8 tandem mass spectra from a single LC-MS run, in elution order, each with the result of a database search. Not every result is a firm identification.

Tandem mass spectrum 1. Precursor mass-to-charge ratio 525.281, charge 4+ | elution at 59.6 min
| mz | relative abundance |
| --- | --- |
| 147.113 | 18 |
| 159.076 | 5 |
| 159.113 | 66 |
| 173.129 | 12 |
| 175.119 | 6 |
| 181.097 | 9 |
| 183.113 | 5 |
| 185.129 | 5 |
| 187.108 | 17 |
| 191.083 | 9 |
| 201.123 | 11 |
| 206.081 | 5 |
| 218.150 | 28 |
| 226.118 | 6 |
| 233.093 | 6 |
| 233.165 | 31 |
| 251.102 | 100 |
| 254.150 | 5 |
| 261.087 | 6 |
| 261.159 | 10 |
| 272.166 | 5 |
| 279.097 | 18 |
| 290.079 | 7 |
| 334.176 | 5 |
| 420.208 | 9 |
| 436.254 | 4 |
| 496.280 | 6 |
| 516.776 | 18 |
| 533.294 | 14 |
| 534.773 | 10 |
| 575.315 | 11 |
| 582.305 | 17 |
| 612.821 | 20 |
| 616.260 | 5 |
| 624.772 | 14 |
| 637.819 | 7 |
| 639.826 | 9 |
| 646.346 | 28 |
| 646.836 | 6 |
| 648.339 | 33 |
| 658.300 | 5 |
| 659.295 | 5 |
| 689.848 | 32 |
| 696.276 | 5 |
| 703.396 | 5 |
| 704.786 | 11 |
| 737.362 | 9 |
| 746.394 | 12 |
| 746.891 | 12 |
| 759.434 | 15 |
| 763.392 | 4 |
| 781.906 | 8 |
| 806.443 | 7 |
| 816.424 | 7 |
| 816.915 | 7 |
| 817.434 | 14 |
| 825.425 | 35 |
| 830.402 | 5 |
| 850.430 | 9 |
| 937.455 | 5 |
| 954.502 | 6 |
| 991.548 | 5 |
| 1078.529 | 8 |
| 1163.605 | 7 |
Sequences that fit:
- SVFLSALSQGDSSKRPSTTK as its M+2 isotope (confidence 0.99)
Assigned peaks: 159.113 is a2, 825.425 is y16++, 689.848 is y13++, 147.113 is y1, 187.108 is b2, 582.305 is y11++, 533.294 is y5, 746.891 is y14++ isotope, 746.394 is y14++, 781.906 is y15++, 816.915 is y16-NH3++, 1163.605 is y11, 816.424 is y16-H2O++, 637.819 is y12-NH3++, 496.280 is y9++, 334.176 is b3, 991.548 is y9

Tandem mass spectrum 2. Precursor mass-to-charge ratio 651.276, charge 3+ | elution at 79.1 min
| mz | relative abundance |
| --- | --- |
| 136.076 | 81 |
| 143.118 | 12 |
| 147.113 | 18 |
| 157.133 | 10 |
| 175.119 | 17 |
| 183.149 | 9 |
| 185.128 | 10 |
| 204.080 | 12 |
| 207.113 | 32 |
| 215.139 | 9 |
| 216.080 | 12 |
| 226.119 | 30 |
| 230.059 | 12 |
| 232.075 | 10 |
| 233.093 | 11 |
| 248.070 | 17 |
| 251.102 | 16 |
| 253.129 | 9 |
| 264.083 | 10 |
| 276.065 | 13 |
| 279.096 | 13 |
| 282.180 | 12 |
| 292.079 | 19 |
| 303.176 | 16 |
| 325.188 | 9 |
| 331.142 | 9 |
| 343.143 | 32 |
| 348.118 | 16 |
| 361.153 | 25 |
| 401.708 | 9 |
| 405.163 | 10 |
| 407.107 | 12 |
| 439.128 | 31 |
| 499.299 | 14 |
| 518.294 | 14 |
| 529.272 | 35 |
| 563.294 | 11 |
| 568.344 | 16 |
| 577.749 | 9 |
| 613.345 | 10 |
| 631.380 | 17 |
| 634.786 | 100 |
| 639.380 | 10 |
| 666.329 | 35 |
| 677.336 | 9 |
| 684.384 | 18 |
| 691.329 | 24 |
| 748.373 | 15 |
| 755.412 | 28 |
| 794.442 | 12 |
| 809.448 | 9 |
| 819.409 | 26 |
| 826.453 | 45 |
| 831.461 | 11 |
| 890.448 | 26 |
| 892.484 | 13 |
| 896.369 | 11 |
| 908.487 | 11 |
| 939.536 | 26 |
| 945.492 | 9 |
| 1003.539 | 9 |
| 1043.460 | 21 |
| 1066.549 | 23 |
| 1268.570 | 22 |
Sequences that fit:
- YDC(cam)MLPQFDDHPEQR as its M+1 isotope (confidence 0.99)
Assigned peaks: 634.786 is y10++, 136.076 is imm(Y), 529.272 is y4, 666.329 is y5, 439.128 is b3, 691.329 is y11++, 1268.570 is y10, 1043.460 is y8, 175.119 is y1, 251.102 is a2, 303.176 is y2, 279.096 is b2, 407.107 is int(DC(cam)M), 896.369 is y7, 405.163 is int(C(cam)ML), 577.749 is y9-NH3++

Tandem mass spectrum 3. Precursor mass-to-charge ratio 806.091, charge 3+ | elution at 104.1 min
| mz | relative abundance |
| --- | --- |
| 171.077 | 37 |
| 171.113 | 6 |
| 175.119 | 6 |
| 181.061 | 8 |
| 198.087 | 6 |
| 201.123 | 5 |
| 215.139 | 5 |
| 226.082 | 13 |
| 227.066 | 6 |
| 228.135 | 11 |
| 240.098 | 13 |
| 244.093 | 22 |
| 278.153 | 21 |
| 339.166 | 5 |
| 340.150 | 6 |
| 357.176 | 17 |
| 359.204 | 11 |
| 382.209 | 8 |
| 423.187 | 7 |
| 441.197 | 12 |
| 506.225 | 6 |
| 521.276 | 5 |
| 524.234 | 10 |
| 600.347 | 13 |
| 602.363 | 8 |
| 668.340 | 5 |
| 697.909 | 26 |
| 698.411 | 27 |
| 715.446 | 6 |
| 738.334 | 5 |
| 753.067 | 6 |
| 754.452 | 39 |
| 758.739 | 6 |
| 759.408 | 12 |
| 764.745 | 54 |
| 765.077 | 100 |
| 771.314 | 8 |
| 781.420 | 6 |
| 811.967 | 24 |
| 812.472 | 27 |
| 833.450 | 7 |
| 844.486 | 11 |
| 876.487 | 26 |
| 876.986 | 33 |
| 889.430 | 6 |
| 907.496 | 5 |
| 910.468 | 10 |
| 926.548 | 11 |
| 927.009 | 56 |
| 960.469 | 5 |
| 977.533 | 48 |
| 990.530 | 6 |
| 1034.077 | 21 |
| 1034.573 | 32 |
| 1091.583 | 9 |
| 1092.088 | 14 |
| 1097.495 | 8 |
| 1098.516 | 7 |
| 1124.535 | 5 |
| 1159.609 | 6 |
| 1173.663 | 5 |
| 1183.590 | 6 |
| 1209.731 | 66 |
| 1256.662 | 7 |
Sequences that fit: unknown

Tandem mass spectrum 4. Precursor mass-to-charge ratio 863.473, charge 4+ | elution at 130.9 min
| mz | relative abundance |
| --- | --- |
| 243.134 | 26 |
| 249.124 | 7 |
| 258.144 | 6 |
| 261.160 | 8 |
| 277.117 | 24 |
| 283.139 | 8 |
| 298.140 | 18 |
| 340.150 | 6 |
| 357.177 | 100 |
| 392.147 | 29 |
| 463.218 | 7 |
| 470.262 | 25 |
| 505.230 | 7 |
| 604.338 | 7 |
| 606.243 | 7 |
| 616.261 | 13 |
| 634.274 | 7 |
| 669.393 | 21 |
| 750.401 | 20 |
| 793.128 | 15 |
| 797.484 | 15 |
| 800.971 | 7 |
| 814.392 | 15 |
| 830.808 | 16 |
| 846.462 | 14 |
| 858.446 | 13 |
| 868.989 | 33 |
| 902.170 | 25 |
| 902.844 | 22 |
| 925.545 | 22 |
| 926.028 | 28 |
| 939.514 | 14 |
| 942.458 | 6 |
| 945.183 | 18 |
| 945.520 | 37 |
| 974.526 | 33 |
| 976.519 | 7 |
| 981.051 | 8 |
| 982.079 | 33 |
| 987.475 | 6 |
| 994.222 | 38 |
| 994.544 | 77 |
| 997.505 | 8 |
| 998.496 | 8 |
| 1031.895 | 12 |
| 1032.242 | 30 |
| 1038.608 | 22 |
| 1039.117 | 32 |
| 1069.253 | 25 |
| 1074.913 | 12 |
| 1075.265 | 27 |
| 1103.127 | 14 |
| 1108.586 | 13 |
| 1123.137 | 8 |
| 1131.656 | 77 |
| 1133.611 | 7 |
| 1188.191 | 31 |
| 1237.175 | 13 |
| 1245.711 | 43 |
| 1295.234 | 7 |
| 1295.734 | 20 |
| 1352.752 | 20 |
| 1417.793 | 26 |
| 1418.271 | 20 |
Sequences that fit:
- NIELFEDVDLGEILLHNVGLAGYKKPTPVQK as its M+1 isotope (confidence 0.99)
Assigned peaks: 357.177 is b3, 1131.656 is y21++, 1245.711 is y23++, 994.222 is y27+++, 945.520 is y26+++ isotope, 868.989 is y16++, 982.079 is y18++, 1039.117 is y19++ isotope, 1188.191 is y22++, 392.147 is int(FED), 243.134 is int(IE), 470.262 is b4, 902.170 is y25+++, 277.117 is int(FE), 925.545 is y17++, 1038.608 is y19++, 669.393 is y6, 1352.752 is y25++, 1295.734 is y24++ isotope, 945.183 is y26+++, 830.808 is y23+++, 797.484 is y7, 1103.127 is y20++, 1237.175 is y23-NH3++, 1108.586 is b20-H2O++, 1031.895 is y28+++, 1074.913 is y29+++, 261.160 is int(LF), 1123.137 is y21-NH3++, 249.124 is int(FE-CO), 505.230 is int(LFED), 1295.234 is y24++, 258.144 is y2-NH3, 340.150 is b3-NH3, 942.458 is b8-H2O

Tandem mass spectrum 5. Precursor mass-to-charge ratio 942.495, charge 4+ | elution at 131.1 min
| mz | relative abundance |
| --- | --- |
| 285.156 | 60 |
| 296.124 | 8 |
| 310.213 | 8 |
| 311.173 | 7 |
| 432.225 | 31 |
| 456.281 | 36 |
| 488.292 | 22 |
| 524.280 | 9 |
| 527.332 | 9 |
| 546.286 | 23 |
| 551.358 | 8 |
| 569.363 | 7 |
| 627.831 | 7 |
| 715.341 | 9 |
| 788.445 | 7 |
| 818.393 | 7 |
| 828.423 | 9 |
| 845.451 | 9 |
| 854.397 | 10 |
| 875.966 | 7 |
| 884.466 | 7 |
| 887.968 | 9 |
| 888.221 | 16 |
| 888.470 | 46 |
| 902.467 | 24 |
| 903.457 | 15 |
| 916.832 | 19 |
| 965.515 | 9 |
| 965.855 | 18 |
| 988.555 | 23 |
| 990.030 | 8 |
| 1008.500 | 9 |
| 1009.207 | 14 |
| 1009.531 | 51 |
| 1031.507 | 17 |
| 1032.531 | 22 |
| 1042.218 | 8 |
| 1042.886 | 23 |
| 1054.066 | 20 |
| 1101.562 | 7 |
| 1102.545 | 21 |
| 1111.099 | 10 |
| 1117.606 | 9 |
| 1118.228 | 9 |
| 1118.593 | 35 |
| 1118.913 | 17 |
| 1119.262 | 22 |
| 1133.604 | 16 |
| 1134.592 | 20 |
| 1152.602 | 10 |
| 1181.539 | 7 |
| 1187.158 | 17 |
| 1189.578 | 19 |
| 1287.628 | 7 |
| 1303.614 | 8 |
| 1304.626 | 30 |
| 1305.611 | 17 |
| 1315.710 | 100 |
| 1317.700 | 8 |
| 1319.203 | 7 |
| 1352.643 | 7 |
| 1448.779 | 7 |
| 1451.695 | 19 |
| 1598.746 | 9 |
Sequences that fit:
- ESPVNNVMFLDEAVIKVEPALSQHESLNFPVGVR as its M+2 isotope (confidence 0.65)
- ESPVNN(deam)VMFLDEAVIKVEPALSQHESLNFPVGVR as its M+1 isotope (confidence 0.15)
- ESPVN(deam)NVMFLDEAVIKVEPALSQHESLNFPVGVR as its M+1 isotope (confidence 0.10)
Assigned peaks under the best match: 888.470 is y32++++ 2nd isotope, 988.555 is y9, 1054.066 is y19++, 965.855 is y26+++ isotope, 1187.158 is y22-NH3++, 888.221 is y32++++ isotope, 1009.207 is y27+++, 887.968 is y32++++, 1117.606 is y10, 527.332 is y5, 965.515 is y26+++, 990.030 is y18++, 296.124 is b3-H2O, 1317.700 is y24++, 1042.218 is y28+++, 875.966 is y16++, 788.445 is y7, 627.831 is y11++

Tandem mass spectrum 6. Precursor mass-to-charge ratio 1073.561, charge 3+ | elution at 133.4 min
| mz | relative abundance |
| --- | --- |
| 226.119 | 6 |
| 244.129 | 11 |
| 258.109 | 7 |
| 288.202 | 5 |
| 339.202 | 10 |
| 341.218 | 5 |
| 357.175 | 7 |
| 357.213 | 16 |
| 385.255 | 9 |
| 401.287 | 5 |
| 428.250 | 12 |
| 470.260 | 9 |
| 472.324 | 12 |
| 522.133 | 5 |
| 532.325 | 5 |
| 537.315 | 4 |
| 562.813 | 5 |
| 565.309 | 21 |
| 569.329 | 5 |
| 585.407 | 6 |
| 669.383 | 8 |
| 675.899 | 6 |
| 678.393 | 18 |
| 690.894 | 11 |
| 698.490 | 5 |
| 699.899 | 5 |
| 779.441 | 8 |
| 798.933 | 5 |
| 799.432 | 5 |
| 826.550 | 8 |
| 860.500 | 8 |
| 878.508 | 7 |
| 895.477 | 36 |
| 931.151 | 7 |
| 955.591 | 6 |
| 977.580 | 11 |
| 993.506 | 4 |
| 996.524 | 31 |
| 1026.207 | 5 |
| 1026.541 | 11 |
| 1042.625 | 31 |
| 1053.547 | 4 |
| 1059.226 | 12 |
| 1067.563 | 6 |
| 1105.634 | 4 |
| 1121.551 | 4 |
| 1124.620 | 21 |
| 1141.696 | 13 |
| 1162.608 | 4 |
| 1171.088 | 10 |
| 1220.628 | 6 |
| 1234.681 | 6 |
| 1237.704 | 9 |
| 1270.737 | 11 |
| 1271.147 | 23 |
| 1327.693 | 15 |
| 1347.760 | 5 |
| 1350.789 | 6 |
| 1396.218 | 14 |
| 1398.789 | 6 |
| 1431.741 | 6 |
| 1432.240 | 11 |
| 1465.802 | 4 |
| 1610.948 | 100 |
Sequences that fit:
- (carb)-VTLAHLTVVQELC(cam)DMDLLKTPEHFPIR (confidence 0.85)
- other (confidence 0.15)
Assigned peaks: 895.477 is y7, 996.524 is y8, 1271.147 is y21++, 565.309 is b5, 1124.620 is y9, 678.393 is b6, 357.213 is b3, 1327.693 is y22++, 1396.218 is y23++, 428.250 is b4, 1026.541 is y26+++ isotope, 977.580 is b9, 244.129 is b2, 1432.240 is y24++ isotope, 1171.088 is y19++, 339.202 is b3-H2O, 1237.704 is y10, 470.260 is int(VQEL), 385.255 is y3, 860.500 is b8-H2O, 669.383 is y5, 779.441 is b7, 878.508 is b8, 258.109 is int(QE), 357.175 is int(VQE), 1234.681 is b11, 1220.628 is y20++, 1350.789 is y11, 226.119 is b2-H2O, 1067.563 is precursor-H2O+++, 1431.741 is y24++, 675.899 is y11++, 799.432 is y13++ isotope, 288.202 is y2, 532.325 is y4, 1347.760 is b12, 1026.207 is y26+++, 522.133 is int(C(cam)DMD), 562.813 is y9++, 798.933 is y13++, 1105.634 is b10, 537.315 is a5, 1121.551 is y18++, 1162.608 is b20++

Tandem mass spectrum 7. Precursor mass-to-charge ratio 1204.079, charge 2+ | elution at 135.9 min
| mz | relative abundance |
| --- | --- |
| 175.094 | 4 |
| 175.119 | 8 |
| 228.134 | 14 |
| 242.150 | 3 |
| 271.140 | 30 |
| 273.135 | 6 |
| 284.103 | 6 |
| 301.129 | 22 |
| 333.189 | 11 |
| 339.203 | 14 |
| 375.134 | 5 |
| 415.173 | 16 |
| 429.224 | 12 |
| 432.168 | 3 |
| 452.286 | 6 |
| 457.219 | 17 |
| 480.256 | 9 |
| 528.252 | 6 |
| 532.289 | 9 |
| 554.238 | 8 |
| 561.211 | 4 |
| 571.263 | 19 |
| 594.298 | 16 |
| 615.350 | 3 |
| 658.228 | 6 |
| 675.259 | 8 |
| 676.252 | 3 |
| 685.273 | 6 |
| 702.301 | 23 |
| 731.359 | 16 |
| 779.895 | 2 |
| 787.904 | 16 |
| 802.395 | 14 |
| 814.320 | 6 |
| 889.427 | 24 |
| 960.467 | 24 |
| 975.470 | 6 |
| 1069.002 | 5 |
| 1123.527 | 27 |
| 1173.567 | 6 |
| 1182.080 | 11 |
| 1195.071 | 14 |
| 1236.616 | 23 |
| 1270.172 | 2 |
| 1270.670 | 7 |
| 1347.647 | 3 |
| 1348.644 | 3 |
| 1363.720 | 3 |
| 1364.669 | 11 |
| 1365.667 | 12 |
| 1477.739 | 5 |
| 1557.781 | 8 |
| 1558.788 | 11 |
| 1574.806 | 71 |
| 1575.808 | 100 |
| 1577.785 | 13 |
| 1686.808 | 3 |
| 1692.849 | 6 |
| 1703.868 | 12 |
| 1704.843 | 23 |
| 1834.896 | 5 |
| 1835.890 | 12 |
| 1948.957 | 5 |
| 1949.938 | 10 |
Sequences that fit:
- LNWNM(ox)EPLQ(deam)LYVSAHNFGTR (confidence 0.65)
- LNWNM(ox)EPLQLYVSAHNFGTR as its M+1 isotope (confidence 0.15)
- LNWN(deam)M(ox)EPLQLYVSAHNFGTR (confidence 0.10)
Assigned peaks under the best match: 889.427 is y8, 594.298 is y5, 731.359 is y6, 802.395 is y7, 228.134 is b2, 1195.071 is precursor-H2O++, 333.189 is y3, 480.256 is y4, 175.119 is y1, 528.252 is b4

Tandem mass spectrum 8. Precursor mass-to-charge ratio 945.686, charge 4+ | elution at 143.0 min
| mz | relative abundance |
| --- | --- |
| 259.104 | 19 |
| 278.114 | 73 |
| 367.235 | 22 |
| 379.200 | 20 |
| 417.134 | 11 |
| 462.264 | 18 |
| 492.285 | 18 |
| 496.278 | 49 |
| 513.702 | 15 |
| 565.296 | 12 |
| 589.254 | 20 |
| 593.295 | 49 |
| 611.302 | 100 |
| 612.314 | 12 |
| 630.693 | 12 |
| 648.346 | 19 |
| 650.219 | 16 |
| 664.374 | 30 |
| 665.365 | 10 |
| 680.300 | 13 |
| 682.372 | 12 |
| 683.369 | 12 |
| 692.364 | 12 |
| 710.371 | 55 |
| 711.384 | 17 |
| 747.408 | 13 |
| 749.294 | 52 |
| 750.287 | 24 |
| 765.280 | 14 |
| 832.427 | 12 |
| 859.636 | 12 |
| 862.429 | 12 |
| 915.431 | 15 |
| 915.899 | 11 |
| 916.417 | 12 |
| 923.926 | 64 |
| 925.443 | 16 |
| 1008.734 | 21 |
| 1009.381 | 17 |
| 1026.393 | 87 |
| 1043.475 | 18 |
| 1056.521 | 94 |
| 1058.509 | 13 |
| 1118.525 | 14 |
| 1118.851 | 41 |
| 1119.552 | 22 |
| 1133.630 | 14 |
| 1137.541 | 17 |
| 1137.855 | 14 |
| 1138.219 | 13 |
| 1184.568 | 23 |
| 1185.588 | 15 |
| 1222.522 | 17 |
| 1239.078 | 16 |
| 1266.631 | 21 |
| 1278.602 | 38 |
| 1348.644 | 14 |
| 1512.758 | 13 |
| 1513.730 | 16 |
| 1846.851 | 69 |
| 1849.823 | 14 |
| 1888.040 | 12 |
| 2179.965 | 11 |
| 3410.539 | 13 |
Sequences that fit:
- C(cam)WSSEVYNPVPGVLEDVPSSNNYQGGFMTALMTK as its M+2 isotope (confidence 0.90)
Assigned peaks: 611.302 is int(PGVLED), 1056.521 is y10, 1026.393 is b8, 1846.851 is y17, 923.926 is y17++, 749.294 is b6, 496.278 is int(PGVLE), 1278.602 is y24++, 664.374 is y6, 1184.568 is y11, 367.235 is int(PGVL), 379.200 is y3, 492.285 is y4, 1009.381 is b8-NH3, 1222.522 is b10, 925.443 is y8-NH3, 650.219 is b5, 915.431 is y17-NH3++

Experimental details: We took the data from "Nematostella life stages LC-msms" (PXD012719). Sample origin: Nematostella vectensis. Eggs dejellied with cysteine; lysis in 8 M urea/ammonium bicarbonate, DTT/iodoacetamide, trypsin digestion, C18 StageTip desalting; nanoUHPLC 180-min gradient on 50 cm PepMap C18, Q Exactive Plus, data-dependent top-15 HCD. The proteins were cleaved with trypsin. The fragments were produced by HCD.